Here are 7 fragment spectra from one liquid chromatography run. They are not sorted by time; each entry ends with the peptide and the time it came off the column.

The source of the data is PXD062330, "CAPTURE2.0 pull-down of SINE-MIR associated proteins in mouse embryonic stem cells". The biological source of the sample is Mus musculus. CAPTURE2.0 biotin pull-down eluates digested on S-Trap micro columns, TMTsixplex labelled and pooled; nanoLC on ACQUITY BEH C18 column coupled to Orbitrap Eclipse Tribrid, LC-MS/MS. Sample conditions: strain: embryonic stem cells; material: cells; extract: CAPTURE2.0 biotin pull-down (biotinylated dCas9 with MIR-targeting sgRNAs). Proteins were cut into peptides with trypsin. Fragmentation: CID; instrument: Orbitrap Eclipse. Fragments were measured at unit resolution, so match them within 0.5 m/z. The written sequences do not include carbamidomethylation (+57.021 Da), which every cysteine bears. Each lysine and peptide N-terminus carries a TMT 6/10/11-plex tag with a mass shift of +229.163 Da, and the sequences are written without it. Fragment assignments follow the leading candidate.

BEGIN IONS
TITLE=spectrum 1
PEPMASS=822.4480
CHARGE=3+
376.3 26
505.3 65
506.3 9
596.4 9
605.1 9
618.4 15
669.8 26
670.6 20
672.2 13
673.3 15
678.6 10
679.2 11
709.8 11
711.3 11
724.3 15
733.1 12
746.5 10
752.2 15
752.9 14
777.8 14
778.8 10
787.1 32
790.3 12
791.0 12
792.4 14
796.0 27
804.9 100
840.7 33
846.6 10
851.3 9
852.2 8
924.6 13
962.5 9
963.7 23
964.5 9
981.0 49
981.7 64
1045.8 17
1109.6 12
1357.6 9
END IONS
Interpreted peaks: y1 376.3 | y2 505.3 | y2 13C 506.3 | b8-H2O++ 596.4 | y3 618.4 | b9-H2O++ 669.8 | y9++ or b9++ 679.2 | y4 746.5 | b10++ 752.9 | b11-H2O++ 787.1 | b11++ 796.0 | b5 846.6 | b13++ 924.6 | y6 962.5 | b14++ 981.0 | b15++ 1045.8 | y7 1109.6 | y9 1357.6
Potential peptides:
* LVYQIFDTFFSEQIEK	0.99
RT (min): 95.4

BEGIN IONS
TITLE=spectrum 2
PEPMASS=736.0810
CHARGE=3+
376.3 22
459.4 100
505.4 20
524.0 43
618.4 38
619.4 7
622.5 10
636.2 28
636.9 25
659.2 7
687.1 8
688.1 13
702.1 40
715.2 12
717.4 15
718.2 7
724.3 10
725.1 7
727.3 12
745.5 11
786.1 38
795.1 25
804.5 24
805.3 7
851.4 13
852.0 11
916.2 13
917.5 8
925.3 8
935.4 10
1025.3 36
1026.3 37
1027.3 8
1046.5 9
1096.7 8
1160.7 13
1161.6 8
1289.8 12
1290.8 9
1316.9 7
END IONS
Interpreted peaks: y1 376.3 | b4++ 459.4 | y2 505.4 | b5++ 524.0 | y3 618.4 | y3 13C 619.4 | b7++ or y9-H2O++ 636.2 | b8++ 702.1 | y4 717.4 | y4 13C 718.2 | b9++ 745.5 | b10-H2O++ 786.1 | b10++ 795.1 | y5 804.5 | y5 13C 805.3 | b11++ 851.4 | b12++ or y12-H2O++ 916.2 | b4 or y6-H2O 917.5 | y12++ 925.3 | y6 935.4 | b5 1046.5 | y8 1160.7 | y8 13C 1161.6 | y9 1289.8 | y9 13C 1290.8
Potential peptides:
* QKSDEPQMSVLEK	0.99
RT (min): 45.2

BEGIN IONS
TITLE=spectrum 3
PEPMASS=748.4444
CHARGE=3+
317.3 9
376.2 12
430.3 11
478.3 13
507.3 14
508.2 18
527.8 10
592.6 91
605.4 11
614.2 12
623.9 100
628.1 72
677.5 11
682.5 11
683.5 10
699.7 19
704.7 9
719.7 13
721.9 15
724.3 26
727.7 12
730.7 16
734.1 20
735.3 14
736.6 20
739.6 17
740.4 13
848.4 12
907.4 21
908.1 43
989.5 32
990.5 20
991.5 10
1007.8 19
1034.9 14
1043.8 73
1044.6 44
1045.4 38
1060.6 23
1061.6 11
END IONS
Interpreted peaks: b1 317.3 | y1 376.2 | b2 430.3 | b5++ 478.3 | b6++ 527.8 | b7++ 592.6 | y3 605.4 | b8++ 628.1 | y4 734.1 | y13++ 907.4 | y7 989.5 | y7 13C 990.5 | y8 1060.6 | y8 13C 1061.6
Potential peptides:
* SIPAKVEAPSAETQK	0.99
RT (min): 39.5

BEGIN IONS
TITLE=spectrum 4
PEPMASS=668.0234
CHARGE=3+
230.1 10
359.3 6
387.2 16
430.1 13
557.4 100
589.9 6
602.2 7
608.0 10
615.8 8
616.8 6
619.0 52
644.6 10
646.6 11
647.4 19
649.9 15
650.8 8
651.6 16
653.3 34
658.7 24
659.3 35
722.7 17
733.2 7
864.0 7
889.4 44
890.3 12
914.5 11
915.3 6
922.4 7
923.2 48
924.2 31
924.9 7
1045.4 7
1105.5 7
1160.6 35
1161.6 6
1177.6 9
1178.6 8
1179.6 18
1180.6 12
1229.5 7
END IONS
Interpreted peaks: b1 359.3 | b3++ or y3-NH3 387.2 | b6++ 557.4 | b7++ 608.0 | y6 659.3 | b9++ 722.7 | b12++ 864.0 | y8 889.4 | y8 13C 890.3 | b13++ 914.5 | y11 1229.5
Potential peptides:
* EGKPQDTETPGQTR	0.99
RT (min): 17.0

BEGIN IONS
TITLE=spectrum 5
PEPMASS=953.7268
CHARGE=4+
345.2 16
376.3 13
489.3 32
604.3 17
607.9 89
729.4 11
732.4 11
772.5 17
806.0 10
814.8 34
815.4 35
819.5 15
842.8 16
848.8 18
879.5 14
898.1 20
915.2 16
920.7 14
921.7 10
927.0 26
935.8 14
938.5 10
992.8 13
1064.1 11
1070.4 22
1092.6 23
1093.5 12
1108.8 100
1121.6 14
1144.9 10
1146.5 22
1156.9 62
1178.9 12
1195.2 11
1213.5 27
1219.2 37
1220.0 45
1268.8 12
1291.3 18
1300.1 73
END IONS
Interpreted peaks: b1 345.2 | y1 376.3 | y2 489.3 | y3 604.3 | b10++ 607.9 | y4 732.4 | b5 772.5 | b14++ 814.8 | y5 819.5 | b20+++ 848.8 | b15++ 879.5 | b16++ 915.2 | b22+++ 927.0 | b27+++ 1070.4 | y16++ 1092.6 | b28+++ 1108.8 | y9 1121.6 | b29+++ 1146.5 | y29+++ 1156.9 | y18++ 1178.9 | y20++ 1300.1
Potential peptides:
* DSRPSQAAGDNQGDEAKEQTFSGGTSQDIK	0.99
RT (min): 33.9

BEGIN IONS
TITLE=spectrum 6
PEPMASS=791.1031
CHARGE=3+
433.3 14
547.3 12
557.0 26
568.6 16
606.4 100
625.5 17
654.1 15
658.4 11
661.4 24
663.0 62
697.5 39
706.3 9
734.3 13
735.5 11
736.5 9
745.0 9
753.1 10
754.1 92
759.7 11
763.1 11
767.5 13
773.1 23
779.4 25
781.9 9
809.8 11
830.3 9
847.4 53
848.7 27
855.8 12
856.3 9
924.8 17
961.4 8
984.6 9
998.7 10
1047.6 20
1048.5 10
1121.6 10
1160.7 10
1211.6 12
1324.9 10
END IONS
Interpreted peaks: y2 433.3 | y3 547.3 | b8++ 557.0 | b9++ 606.4 | b4 658.4 | y4 661.4 | b10++ 663.0 | b11-H2O++ 697.5 | b11++ 706.3 | b12-H2O++ 754.1 | b12++ 763.1 | y5 847.4 | b13++ 856.3 | b16++ 998.7 | y7 1047.6 | y7 13C 1048.5 | y8 1160.7 | b9 1211.6 | b10 1324.9
Potential peptides:
* VTIDPENNVISIWNNGK	0.99
RT (min): 77.3

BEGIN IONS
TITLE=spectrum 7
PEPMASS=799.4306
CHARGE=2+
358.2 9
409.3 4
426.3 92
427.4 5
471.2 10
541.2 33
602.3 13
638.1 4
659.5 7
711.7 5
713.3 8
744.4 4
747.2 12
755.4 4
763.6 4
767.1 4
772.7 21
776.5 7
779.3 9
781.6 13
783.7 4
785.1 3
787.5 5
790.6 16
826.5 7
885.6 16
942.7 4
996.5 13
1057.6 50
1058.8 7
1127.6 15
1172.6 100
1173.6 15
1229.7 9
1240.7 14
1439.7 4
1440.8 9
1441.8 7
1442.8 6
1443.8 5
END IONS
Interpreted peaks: b1 358.2 | y4-NH3 409.3 | y4 426.3 | y4 13C 427.4 | b2 471.2 | y5 541.2 | b3 602.3 | b4 659.5 | y7 713.3 | a5 744.4 | b5-NH3 755.4 | b5 772.7 | precursor-H2O++ 790.6 | y8 826.5 | b6 885.6 | b7 942.7 | y10 996.5 | b8 1057.6 | b8 13C 1058.8 | y11 1127.6 | b9 1172.6 | b9 13C 1173.6 | b10 1229.7 | y12 1240.7
Potential peptides:
* QLMGLLGDDGPPR	0.99
RT (min): 66.2